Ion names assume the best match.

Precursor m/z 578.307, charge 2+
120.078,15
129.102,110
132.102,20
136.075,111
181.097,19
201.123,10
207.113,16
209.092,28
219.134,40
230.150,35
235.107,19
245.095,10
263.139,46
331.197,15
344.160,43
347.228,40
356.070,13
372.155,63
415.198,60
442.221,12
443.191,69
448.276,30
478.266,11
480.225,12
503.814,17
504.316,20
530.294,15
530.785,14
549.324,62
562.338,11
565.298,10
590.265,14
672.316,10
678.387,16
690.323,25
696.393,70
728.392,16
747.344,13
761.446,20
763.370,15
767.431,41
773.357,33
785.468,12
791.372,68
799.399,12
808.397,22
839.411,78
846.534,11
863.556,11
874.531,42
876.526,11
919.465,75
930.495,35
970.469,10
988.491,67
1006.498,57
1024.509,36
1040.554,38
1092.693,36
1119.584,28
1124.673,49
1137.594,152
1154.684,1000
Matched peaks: {"132.102": "y_1+", "219.134": "y_2+", "347.228": "y_3+", "448.276": "y_4+", "549.324": "y_5+", "696.393": "y_6+", "767.431": "y_7+", "930.495": "y_8+", "1024.509": "b_9+", "201.123": "y_2-H2O+", "678.387": "y_6-H2O+", "209.092": "b_2-NH3+", "372.155": "b_3-NH3+", "443.191": "b_4-NH3+", "590.265": "b_5-NH3+", "690.323": "b_6-H2O+", "791.372": "b_7-H2O+", "919.465": "b_8-H2O+", "1006.498": "b_9-H2O+", "331.197": "int TTK", "478.266": "int FTTK", "120.078": "F immonium", "136.075": "Y immonium"}
Best candidate: QPYAFTTKSL (0.99)
PTMs: none | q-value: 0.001 | Protein match: GTP-binding protein 4 (GTPBP4, Q9BZE4) | Measured neutral mass: 1154.599 Da

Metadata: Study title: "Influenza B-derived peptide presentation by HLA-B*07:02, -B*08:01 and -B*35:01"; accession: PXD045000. Taxon: Homo sapiens. Sample conditions: strain: C1R.B*07:02; material: B-lymphoblastoid cells; genotype: transfected with HLA-B*07:02; treatment: uninfected; extract: HLA class I peptides immunopurified with W6/32 antibody; fraction: pool 7. No digest: the peptides were measured without adding a protease. Recorded on Q Exactive.